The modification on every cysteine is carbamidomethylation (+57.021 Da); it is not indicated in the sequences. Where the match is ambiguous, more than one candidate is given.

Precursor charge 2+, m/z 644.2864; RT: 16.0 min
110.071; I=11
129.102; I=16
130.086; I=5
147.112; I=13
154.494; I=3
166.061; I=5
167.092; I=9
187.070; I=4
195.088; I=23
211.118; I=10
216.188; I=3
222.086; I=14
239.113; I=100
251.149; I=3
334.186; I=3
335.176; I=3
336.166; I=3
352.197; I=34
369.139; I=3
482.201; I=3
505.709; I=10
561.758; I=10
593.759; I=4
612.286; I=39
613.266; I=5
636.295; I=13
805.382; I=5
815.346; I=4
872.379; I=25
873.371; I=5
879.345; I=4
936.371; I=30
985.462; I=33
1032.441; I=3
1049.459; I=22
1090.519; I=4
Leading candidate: THLGHEMM(ox)GMK
Probability correct: 0.80
Next best: THLGHEM(ox)MGMK - 0.20
The fragments leave the site open.
From protein: Uncharacterized protein (A0A7M7TCF4)
Residues: 197-207
Protein's organism: Nasonia vitripennis
Interpreted peaks (top candidate): [(147.112, "y1"), (335.176, "y3"), (482.201, "y4"), (879.345, "y7"), (936.371, "y8"), (1049.459, "y9"), (593.759, "y10²⁺"), (239.113, "b2"), (352.197, "b3"), (505.709, "b9²⁺"), (129.102, "y1-H2O"), (130.086, "y1-NH3"), (815.346, "y7-CH4SO"), (985.462, "y9-CH4SO"), (1032.441, "y9-NH3"), (561.758, "y10-CH4SO²⁺"), (334.186, "b3-H2O"), (211.118, "a2"), (612.286, "precursor-CH4SO²⁺"), (167.092, "GH-CO internal"), (195.088, "GH internal"), (251.149, "HL internal"), (110.071, "immonium H")]

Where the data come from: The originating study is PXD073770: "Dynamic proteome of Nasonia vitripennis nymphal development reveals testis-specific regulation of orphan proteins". The sample was taken from Nasonia vitripennis. The protease here was trypsin. Instrument for these spectra: Q Exactive HF.